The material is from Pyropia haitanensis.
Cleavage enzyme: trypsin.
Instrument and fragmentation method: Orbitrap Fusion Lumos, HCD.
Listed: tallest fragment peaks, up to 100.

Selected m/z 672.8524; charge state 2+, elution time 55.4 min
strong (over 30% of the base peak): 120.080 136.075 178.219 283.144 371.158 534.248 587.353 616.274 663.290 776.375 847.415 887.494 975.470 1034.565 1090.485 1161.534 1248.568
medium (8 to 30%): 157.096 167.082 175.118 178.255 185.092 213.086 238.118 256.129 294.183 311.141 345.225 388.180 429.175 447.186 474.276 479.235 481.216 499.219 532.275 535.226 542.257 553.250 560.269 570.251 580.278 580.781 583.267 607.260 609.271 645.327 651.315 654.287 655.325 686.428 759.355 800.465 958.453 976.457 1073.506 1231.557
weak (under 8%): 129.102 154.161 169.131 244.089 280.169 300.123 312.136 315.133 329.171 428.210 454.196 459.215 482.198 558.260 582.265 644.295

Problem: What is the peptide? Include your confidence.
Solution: FYFSNVLEAVR, 0.99

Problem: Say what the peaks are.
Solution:
mz,ion
120.08,immonium F
136.08,immonium Y
175.12,y1
283.14,a2
294.18,y5++
311.14,b2
345.23,y3
474.28,y4
587.35,y5
686.43,y6
800.47,y7
887.49,y8
1034.57,y9

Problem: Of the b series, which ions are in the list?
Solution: b2.